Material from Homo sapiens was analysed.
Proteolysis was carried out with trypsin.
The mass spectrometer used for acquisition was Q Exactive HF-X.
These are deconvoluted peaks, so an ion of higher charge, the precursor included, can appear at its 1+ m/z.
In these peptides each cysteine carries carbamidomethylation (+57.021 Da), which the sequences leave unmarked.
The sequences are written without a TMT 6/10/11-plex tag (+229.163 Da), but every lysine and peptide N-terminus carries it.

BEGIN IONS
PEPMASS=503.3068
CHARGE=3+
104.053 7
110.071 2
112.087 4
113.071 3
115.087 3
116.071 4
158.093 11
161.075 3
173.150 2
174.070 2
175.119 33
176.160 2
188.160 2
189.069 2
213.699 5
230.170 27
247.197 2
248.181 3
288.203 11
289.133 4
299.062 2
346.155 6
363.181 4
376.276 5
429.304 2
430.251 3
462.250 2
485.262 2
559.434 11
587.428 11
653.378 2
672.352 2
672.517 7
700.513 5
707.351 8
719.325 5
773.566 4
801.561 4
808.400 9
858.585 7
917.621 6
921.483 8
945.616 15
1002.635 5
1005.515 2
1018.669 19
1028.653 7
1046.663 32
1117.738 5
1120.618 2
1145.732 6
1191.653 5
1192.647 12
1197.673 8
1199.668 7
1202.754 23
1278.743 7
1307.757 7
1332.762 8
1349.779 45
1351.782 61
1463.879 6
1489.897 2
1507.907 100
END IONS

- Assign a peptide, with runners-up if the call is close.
  KLTGSTVGMR, probability 99%

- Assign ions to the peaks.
  Imm-M = 104.053; Imm-R-NH3 = 112.087; y1-NH3 = 158.093; y1 = 175.119; tag ion = 230.170; y2-NH3 = 289.133; y3-NH3 = 346.155; y3 = 363.181; y4 = 462.250; a1 = 559.434; b1 = 587.428; a2 = 672.517; b2 = 700.513; y7 = 707.351; a3 = 773.566; b3 = 801.561; y8 = 808.400; b4 = 858.585; a5 = 917.621; y9 = 921.483; b5 = 945.616; a6 = 1018.669; b6-H2O = 1028.653; b6 = 1046.663; a7 = 1117.738; b7 = 1145.732; b8 = 1202.754; p = 1507.907

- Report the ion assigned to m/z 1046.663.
  m/z 1046.663 is assigned as b6, that is, the first 6 residues (KLTGST), charge 1+.

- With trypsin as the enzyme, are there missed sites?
  Uncut after K1; total 1.